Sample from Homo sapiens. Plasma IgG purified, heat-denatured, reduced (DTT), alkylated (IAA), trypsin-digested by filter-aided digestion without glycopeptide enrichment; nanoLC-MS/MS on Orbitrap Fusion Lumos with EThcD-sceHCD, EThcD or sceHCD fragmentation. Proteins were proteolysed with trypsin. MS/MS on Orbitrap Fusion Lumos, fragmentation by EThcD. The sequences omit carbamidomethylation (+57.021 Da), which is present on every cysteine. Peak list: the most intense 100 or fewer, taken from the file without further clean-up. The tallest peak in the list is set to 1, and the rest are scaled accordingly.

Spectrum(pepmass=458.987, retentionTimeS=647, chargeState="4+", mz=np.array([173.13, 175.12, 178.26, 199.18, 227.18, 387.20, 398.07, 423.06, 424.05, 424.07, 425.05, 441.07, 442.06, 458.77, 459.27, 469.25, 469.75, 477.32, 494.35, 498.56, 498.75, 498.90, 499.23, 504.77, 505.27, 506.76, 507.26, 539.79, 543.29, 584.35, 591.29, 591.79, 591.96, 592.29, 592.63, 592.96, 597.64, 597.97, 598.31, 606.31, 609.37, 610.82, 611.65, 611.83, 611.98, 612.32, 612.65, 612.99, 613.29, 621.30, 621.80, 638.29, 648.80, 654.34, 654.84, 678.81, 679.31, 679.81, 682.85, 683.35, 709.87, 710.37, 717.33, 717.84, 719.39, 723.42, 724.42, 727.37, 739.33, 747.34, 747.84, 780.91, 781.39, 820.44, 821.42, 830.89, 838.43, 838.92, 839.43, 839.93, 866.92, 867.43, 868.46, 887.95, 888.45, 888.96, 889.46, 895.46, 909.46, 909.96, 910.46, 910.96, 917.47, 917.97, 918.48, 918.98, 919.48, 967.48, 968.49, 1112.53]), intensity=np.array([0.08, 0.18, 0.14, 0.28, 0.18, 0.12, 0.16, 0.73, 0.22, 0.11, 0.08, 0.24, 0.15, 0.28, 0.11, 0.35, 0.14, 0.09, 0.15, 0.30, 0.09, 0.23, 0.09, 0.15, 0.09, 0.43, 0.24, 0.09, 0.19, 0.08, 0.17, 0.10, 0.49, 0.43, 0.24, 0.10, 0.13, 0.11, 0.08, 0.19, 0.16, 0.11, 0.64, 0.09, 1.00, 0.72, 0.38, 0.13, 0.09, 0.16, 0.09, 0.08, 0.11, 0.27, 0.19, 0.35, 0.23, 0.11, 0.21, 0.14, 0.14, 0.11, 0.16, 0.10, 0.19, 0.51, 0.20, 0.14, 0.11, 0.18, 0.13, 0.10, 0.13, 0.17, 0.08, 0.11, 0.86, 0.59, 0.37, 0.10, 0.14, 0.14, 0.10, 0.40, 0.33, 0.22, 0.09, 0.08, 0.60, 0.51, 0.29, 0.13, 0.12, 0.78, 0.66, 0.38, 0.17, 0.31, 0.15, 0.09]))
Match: LMIYEVSNRPSGVPDR 0.90 or LIMYEVSNRPSGVPDR 0.05
Molecular formula: C79H129N23O25S | Theoretical neutral mass: 1831.9251 Da | Share of listed intensity explained: 29% | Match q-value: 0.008 | Species: Homo sapiens | Neutral mass: 1831.919 Da
Peak assignments for the first candidate: 175.12: y1 +R; 387.20: y3 +PD; 543.29: y5 +GV; 727.37: y7 +PS; 967.48: c8; 654.34: c11^2+ +RPS; 682.85: c12^2+ +G; 780.91: c14^2+ +VP; 838.43: c15^2+ +D; 868.46: z8+H; 611.65: precursor^3+; 505.27: internal IYEV; 611.98: precursor^3+ M+1; 612.32: precursor^3+ M+2; 612.65: precursor^3+ M+3; 654.84: c11^2+ M+1; 683.35: c12^2+ M+1; 838.92: c15^2+ M+1; 839.43: c15^2+ M+2; 839.93: c15^2+ M+3; 968.49: c8 M+1